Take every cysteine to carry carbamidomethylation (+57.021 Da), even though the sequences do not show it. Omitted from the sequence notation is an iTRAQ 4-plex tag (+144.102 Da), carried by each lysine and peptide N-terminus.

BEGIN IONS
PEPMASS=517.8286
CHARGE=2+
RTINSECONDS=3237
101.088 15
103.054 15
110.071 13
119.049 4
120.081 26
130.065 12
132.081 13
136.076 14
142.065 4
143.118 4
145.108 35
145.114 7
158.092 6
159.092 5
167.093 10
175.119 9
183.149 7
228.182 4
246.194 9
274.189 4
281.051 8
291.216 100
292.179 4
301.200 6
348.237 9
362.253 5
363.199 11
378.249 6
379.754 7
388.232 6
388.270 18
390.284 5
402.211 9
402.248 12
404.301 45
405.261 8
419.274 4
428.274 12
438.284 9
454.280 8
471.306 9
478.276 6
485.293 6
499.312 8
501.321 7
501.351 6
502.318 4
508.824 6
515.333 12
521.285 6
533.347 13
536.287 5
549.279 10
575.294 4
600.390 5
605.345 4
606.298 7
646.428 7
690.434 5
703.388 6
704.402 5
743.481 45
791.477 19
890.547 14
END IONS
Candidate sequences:
- VTGVVLFR (90%)
Molecular formula: C46[13C]3H83N12[15N]O11
Mass error: +2.0 ppm
Cleavages seen: 6 of 7
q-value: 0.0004
Source protein: Extracellular superoxide dismutase [Cu-Zn] (SOD3, P08294)
Taxon: Homo sapiens
Measured neutral mass: 1033.643 Da
Ion assignments:
imm(F)	120.081
tag ion	145.108
y1-17	158.092
y1	175.119
b3	402.248
b4	501.321
p-18(2+)	508.824
b5	600.390
y6	690.434
y7	791.477

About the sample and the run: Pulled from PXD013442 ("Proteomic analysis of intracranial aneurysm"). Organism(s): Homo sapiens. Sample details: material: brain vessel tissue; groups in itraq mix: control and three intracranial aneurysm subgroups (pooled). For digestion, trypsin was used. Note that the data were acquired on LTQ Orbitrap with HCD fragmentation.